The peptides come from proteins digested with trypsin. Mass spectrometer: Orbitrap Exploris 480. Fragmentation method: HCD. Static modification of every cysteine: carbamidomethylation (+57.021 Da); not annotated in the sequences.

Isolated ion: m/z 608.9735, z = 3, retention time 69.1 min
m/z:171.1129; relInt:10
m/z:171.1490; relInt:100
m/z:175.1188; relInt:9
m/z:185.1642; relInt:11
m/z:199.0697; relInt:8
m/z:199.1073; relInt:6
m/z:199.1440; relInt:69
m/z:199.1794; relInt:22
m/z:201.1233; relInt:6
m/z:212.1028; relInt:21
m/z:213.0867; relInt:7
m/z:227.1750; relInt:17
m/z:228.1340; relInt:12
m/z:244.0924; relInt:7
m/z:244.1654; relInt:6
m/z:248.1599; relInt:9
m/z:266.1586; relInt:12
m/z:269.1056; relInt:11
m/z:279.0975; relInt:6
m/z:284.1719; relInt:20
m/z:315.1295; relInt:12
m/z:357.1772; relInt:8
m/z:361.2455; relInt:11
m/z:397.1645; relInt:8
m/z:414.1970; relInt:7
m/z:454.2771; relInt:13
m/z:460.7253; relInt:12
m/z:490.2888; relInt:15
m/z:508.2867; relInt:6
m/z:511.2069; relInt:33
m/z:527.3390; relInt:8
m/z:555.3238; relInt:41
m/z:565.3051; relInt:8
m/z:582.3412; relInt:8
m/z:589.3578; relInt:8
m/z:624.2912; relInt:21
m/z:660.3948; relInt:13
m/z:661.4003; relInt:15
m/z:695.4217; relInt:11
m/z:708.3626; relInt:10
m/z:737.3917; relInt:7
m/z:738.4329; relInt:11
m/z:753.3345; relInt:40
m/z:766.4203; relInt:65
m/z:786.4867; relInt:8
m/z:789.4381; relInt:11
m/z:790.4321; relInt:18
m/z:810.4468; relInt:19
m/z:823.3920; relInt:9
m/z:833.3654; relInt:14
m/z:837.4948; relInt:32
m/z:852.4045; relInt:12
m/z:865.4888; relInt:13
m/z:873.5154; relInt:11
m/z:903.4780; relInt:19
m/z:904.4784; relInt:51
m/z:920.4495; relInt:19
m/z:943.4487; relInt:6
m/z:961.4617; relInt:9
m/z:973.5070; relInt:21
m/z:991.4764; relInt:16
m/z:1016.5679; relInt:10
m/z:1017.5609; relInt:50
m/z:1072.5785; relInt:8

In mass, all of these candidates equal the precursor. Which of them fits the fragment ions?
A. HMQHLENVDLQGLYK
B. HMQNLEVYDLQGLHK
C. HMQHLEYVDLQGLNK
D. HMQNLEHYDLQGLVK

HMQNLEVYDLQGLHK, listed as B.

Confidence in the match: high, 99%
Peak identities: 266.1586 [y2-H2O+]; 269.1056 [b2+]; 284.1719 [y2+]; 357.1772 [internal NLE]; 397.1645 [b3+]; 414.1970 [internal DLQG]; 454.2771 [y4+]; 511.2069 [b4+]; 565.3051 [y5-NH3+]; 582.3412 [y5+]; 624.2912 [b5+]; 695.4217 [y6+]; 753.3345 [b6+]; 810.4468 [y7+]; 852.4045 [b7+]; 973.5070 [y8+]; 1072.5785 [y9+]
Likely interfering peptide: VVINEAVELTK, charge 2, m/z 607.85; its peaks: 199.1440 [b2+]; 248.1599 [y2+]; 361.2455 [y3+]; 490.2888 [y4+]; 589.3578 [y5+]; 660.3948 [y6+]; 789.4381 [y7+]; 903.4780 [y8+]; 1016.5679 [y9+]